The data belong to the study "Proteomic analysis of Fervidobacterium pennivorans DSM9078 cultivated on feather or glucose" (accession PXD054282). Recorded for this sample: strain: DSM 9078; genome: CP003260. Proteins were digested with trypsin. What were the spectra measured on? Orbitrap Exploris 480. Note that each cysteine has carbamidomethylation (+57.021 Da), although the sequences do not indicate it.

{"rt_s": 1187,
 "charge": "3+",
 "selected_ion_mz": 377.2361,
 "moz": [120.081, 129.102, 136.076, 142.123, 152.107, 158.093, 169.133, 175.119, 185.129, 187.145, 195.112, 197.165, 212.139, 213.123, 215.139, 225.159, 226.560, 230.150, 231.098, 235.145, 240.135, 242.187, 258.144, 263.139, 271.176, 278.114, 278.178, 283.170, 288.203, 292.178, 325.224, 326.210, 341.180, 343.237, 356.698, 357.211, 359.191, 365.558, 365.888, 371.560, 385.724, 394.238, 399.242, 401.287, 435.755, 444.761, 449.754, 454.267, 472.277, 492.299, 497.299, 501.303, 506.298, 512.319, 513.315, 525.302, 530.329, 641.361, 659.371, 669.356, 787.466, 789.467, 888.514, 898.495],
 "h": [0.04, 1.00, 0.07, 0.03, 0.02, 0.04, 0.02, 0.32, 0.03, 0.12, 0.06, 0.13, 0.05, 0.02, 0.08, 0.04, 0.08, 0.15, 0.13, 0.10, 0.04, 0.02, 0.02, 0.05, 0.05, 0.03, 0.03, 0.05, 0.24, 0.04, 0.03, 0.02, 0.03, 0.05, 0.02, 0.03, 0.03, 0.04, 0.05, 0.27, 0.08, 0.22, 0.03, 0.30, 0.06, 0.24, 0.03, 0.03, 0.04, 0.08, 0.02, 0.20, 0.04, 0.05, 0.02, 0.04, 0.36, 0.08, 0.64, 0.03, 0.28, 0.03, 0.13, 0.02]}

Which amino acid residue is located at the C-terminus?
Arginine, symbol R.

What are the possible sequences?
KLTKEELIR
Certainty: 99%

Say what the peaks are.
y1: 175.119
y2: 288.203
y3: 401.287
y4: 530.329
y5: 659.371
y6: 787.466
y6^2+: 394.238
y7: 888.514
y7^2+: 444.761
y8^2+: 501.303
b2: 242.187
b3: 343.237
y1-17: 158.093
y2-17: 271.176
y4-18: 512.319
y5-18: 641.361
y6-17^2+: 385.724
y7-18^2+: 435.755
y8-18^2+: 492.299
b2-17: 225.159
b3-18: 325.224
b3-17: 326.210
b5-17^2+: 292.178
b6-17^2+: 356.698
parent-17^3+: 371.560
LT-28 internal: 187.145
TK-18 internal: 212.139
LT internal: 215.139
TK internal: 230.150
KE-18 internal: 240.135
KE internal: 258.144
TKE-18 internal: 341.180
TKE internal: 359.191
LTKE internal: 472.277

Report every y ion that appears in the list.
y1, y2, y3, y4, y5, y6, y7 and y8.

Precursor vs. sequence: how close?
The theoretical m/z is 377.2362, which gives an error of -0.2 ppm.